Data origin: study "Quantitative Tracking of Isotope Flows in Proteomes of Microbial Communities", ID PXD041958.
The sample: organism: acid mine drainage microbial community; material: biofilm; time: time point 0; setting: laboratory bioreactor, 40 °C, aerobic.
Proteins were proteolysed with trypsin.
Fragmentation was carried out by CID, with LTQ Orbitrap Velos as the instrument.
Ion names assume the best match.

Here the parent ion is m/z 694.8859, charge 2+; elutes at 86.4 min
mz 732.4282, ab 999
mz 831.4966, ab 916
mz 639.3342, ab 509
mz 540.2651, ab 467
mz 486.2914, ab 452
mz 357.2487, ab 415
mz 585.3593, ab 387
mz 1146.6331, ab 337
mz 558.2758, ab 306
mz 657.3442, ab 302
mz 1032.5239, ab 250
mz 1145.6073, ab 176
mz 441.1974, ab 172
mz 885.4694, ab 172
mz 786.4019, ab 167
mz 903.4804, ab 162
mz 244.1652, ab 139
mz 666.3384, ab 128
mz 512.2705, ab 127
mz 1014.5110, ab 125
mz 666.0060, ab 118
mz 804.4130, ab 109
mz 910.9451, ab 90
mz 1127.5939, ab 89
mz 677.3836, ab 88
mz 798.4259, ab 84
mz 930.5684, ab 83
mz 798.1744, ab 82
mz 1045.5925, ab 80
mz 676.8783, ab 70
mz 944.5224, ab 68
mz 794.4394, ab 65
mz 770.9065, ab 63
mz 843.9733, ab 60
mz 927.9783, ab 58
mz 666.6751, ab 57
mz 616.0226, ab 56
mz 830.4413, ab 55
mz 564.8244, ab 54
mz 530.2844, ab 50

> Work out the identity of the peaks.
244.1652	y2
357.2487	y3
441.1974	b4-H2O
486.2914	y4
530.2844	a5
540.2651	b5-H2O
558.2758	b5
585.3593	y5
639.3342	b6-H2O
657.3442	b6
732.4282	y6
786.4019	b7-H2O
804.4130	b7
831.4966	y7
885.4694	b8-H2O
903.4804	b8
930.5684	y8
1014.5110	b9-H2O
1032.5239	b9
1045.5925	y9
1127.5939	b10-H2O
1145.6073	b10
1146.6331	y10

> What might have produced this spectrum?
EITDVVFVELPK (very strong)

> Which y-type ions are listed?
y2, y3, y4, y5, y6, y7, y8, y9 and y10.

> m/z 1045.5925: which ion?
It is y9 at m/z 1045.5925: the last 9 residues (DVVFVELPK), charge 1+.

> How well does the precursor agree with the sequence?
The error is -1.9 ppm relative to the theoretical m/z of 694.8872.

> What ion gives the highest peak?
At m/z 732.4282: y6, corresponding to the last 6 residues (FVELPK), charge 1+.